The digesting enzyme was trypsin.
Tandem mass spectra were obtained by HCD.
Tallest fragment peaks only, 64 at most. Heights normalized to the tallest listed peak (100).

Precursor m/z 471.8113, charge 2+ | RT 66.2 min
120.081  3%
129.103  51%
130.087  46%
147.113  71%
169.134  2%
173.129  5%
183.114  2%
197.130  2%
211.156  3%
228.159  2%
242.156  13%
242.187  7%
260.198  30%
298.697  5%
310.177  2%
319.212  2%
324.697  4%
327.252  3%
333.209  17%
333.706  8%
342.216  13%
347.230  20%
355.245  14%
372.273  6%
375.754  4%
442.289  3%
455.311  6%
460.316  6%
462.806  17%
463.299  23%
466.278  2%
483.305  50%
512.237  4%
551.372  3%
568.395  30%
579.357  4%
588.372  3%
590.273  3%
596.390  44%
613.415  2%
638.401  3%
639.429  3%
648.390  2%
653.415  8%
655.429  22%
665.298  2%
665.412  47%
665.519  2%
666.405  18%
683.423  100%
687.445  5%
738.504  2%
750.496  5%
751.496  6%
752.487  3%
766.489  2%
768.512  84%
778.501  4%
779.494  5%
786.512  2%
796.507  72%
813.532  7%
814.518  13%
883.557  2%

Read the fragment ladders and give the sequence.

Converting the precursor at m/z 471.8113 (2+) to neutral mass gives 941.608 Da.

With water plus a proton (19.018) as the starting point, the y ladder from the C-terminus reads:
y1 147.113: +128.095 = K
y2 260.198: +113.085 = L/I
y3 347.230: +87.032 = S
y4 460.316: +113.086 = L/I
y5 588.372: +128.056 = Q
y6 687.445: +99.073 = V
y7 786.512: +99.067 = V
Difference between MH+ and the last y ion: 156.10 = R

The b series is read from the N-terminus and starts from a proton (1.007):
b(n) 355.245: +354.238 = a stretch that the mass alone does not identify
b(n) 483.305: +128.060 = Q
b(n) 596.390: +113.085 = L/I
b(n) 683.423: +87.033 = S
b(n) 796.507: +113.084 = L/I
From the final b ion to the whole peptide (MH+ minus water): 128.10 = K

The matched peptide is RVVQLSLK, calculated mass 941.602 Da. These steps cannot tell L from I.

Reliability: very strong, 99%
Matched peaks: 147.11 -> y1; 260.20 -> y2; 347.23 -> y3; 460.32 -> y4; 588.37 -> y5; 687.45 -> y6; 786.51 -> y7; 355.25 -> b3; 483.31 -> b4; 242.16 -> b4^2; 596.39 -> b5; 298.70 -> b5^2; 683.42 -> b6; 342.22 -> b6^2; 796.51 -> b7; 129.10 -> y1-H2O; 130.09 -> y1-NH3; 242.19 -> y2-H2O; 466.28 -> b4-NH3; 665.41 -> b6-H2O; 333.21 -> b6-H2O^2; 778.50 -> b7-H2O; 327.25 -> a3; 455.31 -> a4; 568.40 -> a5; 655.43 -> a6; 768.51 -> a7; 462.81 -> precursor-H2O^2; 463.30 -> precursor-NH3^2